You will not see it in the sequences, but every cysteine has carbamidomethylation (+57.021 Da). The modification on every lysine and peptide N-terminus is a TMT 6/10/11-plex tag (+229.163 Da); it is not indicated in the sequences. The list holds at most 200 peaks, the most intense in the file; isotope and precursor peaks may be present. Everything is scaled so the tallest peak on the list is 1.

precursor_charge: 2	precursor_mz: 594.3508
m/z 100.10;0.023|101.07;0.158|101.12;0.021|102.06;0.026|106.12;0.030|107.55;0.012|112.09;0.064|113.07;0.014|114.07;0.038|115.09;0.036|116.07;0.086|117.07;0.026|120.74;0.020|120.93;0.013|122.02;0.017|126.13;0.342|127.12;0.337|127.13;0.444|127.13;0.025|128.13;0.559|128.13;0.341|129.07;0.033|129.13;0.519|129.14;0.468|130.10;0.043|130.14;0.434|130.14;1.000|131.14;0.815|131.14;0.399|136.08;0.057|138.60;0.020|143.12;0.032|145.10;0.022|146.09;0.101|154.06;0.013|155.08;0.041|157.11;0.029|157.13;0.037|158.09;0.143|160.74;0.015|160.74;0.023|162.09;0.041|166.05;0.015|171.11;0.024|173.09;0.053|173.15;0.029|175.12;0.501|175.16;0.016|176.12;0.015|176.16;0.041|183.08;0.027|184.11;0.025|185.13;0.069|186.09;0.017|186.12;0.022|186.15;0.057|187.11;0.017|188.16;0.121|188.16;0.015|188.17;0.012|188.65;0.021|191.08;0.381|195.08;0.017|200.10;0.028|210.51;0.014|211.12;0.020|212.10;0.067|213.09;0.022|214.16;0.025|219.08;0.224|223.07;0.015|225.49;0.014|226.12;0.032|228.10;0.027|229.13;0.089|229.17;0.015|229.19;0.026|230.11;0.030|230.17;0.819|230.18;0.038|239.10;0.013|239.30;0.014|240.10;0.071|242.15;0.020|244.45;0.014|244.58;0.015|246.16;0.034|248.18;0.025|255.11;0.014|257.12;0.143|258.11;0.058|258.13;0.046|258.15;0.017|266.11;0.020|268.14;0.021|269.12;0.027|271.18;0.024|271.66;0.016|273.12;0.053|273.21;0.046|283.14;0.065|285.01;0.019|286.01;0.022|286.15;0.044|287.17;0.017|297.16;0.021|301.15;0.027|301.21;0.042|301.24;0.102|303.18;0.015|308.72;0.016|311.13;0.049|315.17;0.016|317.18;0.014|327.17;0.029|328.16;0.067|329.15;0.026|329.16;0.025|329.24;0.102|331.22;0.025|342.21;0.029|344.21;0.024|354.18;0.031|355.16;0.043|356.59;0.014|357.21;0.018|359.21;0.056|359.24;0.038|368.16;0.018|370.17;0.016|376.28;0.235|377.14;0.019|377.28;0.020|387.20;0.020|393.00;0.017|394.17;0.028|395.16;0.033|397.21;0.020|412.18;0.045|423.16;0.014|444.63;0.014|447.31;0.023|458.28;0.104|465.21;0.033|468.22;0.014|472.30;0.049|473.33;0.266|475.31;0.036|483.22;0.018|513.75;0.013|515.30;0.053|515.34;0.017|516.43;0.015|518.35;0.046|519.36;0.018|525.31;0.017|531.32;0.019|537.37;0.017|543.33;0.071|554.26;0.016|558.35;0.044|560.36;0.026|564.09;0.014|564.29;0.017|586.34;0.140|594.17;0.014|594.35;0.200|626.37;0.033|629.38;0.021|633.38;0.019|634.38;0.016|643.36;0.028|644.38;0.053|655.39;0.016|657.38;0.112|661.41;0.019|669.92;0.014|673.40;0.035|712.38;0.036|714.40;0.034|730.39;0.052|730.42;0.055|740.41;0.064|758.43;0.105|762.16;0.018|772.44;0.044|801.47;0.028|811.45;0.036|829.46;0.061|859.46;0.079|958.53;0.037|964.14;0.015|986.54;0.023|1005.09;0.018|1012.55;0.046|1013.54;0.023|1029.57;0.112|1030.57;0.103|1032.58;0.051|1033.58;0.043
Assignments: 101.07 immonium Q, 102.06 immonium E, 112.09 immonium R-NH3, 126.13 tag reporter, 127.12 tag reporter, 127.13 tag reporter, 127.13 tag reporter, 128.13 tag reporter, 128.13 tag reporter, 129.13 tag reporter, 129.14 tag reporter, 130.14 tag reporter, 130.14 tag reporter, 131.14 tag reporter, 131.14 tag reporter, 157.11 y1-H2O, 158.09 y1-NH3, 175.12 y1, 176.12 y1 isotope, 229.13 y2-NH3, 230.17 intact tag, 246.16 y2, 283.14 QAT-H2O internal, 301.15 QAT internal, 301.24 a1, 311.13 EQA-H2O internal, 329.15 EQA internal, 329.24 b1, 342.21 y3-NH3, 357.21 ATAL internal, 359.24 y3, 458.28 b2, 531.32 y5, 558.35 a3, 586.34 b3, 594.35 precursor++, 629.38 a4, 657.38 b4, 730.42 y7, 740.41 b5-H2O, 758.43 b5, 801.47 a6, 811.45 b6-H2O, 829.46 b6, 859.46 y8
Proposed sequence: VEQATALAR
Match confidence: firm
Runners-up: n/a
Elemental formula: C48[13C]4H91N14[15N]O16
Calculated monoisotopic mass: 1186.6873 Da
Error: -0.2 ppm
Matched intensity: 61%
Backbone bonds with an ion: 8 of 8
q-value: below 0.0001
From protein: LP07727p (Dmel\CG2063, Q7K0K1)
Protein's organism: Drosophila melanogaster
Precursor neutral mass: 1186.687 Da
Order not shown by the fragments: none

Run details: Taxonomy: Drosophila melanogaster. Conditions of this sample: material: whole embryos; time: 3-5 h after egg laying (post-MZT); extract: iPOND streptavidin pull-down of EdU-labelled nascent chromatin; multiplexed conditions: EdU pulse and thymidine chase replicates. Cleaved with trypsin. Fragmented using HCD.